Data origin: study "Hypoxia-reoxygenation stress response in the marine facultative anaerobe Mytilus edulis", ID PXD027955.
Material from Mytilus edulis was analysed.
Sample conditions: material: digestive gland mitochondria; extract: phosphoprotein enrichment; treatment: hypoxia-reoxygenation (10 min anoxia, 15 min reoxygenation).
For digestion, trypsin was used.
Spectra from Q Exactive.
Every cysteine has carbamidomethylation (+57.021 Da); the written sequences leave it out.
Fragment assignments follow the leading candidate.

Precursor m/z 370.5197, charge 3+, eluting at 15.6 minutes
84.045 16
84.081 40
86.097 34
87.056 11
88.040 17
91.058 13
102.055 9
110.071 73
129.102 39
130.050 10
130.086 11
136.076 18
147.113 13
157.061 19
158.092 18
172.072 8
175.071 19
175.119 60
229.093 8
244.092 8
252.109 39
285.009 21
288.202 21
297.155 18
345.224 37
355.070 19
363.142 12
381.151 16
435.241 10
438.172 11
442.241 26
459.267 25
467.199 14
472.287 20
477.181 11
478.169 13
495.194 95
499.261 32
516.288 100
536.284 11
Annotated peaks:
- 84.045: imm E-H2O
- 86.097: imm L/I
- 87.056: imm N
- 102.055: imm E
- 110.071: imm H
- 158.092: y1-NH3
- 172.072: internal GN
- 175.119: y1
- 229.093: internal GNG
- 244.092: internal NE
- 252.109: b2
- 288.202: y2
- 345.224: y3
- 363.142: b3-H2O
- 381.151: b3
- 438.172: b4
- 442.241: y4-NH3
- 459.267: y4
- 467.199: a5
- 477.181: b5-H2O
- 478.169: b5-NH3
- 495.194: b5
- 499.261: y5-NH3
- 516.288: y5
Best hit: HNEGGVGNGLR [99%]
Modifications: none; Monoisotopic mass: 1108.5374 Da; Mass error: -0.1 ppm; Share of listed intensity explained: 70%; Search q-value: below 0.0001; Neutral mass: 1108.537 Da; Stretches of unproven order: H1-N2